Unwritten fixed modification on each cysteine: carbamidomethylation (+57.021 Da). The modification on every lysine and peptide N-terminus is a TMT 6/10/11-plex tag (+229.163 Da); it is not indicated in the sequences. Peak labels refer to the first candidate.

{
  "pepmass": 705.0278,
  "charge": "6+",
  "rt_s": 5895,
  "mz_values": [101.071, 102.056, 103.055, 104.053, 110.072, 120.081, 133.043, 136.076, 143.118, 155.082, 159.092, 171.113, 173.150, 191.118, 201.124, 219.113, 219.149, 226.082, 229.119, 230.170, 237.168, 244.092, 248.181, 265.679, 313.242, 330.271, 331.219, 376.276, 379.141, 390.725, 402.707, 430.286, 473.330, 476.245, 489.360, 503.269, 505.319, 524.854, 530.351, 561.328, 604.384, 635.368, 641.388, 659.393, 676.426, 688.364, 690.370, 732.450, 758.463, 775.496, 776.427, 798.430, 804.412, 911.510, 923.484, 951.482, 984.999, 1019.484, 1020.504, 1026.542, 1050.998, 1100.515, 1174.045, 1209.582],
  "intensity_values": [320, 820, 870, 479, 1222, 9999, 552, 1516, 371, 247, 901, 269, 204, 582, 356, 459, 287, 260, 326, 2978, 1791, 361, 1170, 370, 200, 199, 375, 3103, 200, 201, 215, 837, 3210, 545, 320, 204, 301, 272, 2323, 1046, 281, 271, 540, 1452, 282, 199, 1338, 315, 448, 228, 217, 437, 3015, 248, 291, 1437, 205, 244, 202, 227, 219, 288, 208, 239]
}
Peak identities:
376.276: y1 +K
473.330: y2 +P
237.168: y2++
530.351: y3 +G
265.679: y3++
659.393: y4 +E
758.463: y5 +V
331.219: b1 +T
430.286: b2 +V
561.328: b3 +M
690.370: b4 +E
804.412: b5 +N
951.482: b6 +F
641.388: y4-H2O
911.510: b12-H2O++
923.484: a6
143.118: VA-CO internal
155.082: GP internal
171.113: VA internal
191.118: AF-CO internal
201.124: VE-CO internal
219.113: AF internal
226.082: EN-H2O internal
229.119: VE internal
244.092: EN internal
379.141: ACF internal
102.056: imm(E)
104.053: imm(M)
120.081: imm(F)
133.043: imm(C(cam))
230.170: whole tag
Shortlist:
1) TVMENFVAFVDKCCAADDKEACFAVEGPK, probability 0.90
PTMs: only the fixed ones | Calculated monoisotopic mass: 4224.1175 Da | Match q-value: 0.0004 | Precursor neutral mass: 4224.123 Da | Order taken from the database: V7-A24

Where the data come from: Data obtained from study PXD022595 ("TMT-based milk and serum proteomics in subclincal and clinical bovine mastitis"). The sample was obtained from Bos taurus. Recorded for this sample: material: serum. Digested with trypsin. The instrument was Q Exactive.